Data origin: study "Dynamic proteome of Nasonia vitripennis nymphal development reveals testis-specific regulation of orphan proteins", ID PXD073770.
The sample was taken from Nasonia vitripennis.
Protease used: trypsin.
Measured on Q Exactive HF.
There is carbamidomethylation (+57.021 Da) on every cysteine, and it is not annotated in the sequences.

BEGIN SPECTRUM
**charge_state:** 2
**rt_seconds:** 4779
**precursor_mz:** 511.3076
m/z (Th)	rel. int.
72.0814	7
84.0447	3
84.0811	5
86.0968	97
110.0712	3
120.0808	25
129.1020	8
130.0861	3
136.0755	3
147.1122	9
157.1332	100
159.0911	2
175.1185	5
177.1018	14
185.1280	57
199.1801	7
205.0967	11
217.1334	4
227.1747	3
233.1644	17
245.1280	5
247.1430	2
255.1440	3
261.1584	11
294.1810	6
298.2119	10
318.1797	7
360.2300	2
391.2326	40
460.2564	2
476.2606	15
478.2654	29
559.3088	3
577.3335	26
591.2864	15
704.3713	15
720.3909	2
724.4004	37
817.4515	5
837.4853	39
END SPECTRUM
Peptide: AILFVSPFK (99%)
Modified residues: none
Elemental formula: C52H80N10O11
Calculated mass: 1020.6008 Da
Backbone bonds with an ion: 7 of 8
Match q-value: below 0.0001
From protein: Glucosidase II subunit alpha (A0A7M6URH4)
Neutral mass: 1020.601 Da
Identified fragments: 72.0814: Imm-V, 84.0811: Imm-K-17, 86.0968: Imm-L/I, 120.0808: Imm-F, 129.1020: y1-18, 130.0861: y1-17, 147.1122: y1, 157.1332: a2, 185.1280: b2, 199.1801: int(IL-28), 217.1334: int(PF-28), 227.1747: int(IL), 233.1644: int(LF-28), 245.1280: int(PF), 247.1430: int(FV), 261.1584: int(LF), 294.1810: y2, 298.2119: b3, 360.2300: int(LFV), 391.2326: y3, 460.2564: y4-18, 478.2654: y4, 577.3335: y5, 724.4004: y6, 837.4853: y7